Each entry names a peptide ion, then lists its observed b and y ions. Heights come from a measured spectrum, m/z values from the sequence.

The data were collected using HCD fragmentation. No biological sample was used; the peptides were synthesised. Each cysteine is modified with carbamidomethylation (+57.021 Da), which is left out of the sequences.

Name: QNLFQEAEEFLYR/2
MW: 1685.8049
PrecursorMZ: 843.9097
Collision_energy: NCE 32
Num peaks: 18
175.119 21 y1
243.109 68 b2
338.182 45 y2
356.193 45 b3
451.266 16 y3
503.261 8 b4
592.783 2 y9^2+
598.335 26 y4
631.320 2 b5
727.377 30 y5
760.362 1 b6
856.420 36 y6
927.457 85 y7
1056.500 91 y8
1184.558 95 y9
1331.627 100 y10
1444.711 39 y11
1558.754 4 y12

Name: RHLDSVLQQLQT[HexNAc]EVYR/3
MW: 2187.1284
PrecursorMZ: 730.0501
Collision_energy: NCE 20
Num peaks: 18
175.119 7 y1
338.182 21 y2
354.693 5 b6^2+
411.235 17 b7^2+
437.251 6 y3
475.264 41 b8^2+
522.278 18 b4
539.294 88 b9^2+
566.293 12 y4
595.836 100 b10^2+
659.865 49 b11^2+
821.463 21 b7
870.420 11 y5
949.521 7 b8
998.479 22 y6
1111.563 7 y7
1190.664 5 b10
1239.622 5 y8

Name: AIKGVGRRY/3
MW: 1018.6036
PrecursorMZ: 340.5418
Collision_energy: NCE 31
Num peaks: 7
185.128 2 b2
325.690 1 y5^2+
338.182 1 y2
354.201 29 y6^2+
418.248 100 y7^2+
474.791 16 y8^2+
707.395 1 y6

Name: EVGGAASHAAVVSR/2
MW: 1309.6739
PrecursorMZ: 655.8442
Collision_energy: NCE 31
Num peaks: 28
175.119 6 y1
229.118 10 b2
262.151 12 y2
343.161 3 b4
361.219 16 y3
370.214 9 y7^2+
413.730 10 y8^2+
414.198 6 b5
449.249 14 y9^2+
460.288 13 y4
484.767 9 y10^2+
485.235 3 b6
513.278 14 y11^2+
531.325 22 y5
541.789 100 y12^2+
572.267 4 b7
591.323 26 y13^2+
602.362 31 y6
709.326 6 b8
739.421 31 y7
780.363 4 b9
826.453 48 y8
851.401 3 b10
897.490 37 y9
950.469 8 b11
968.527 8 y10
1025.549 7 y11
1082.570 42 y12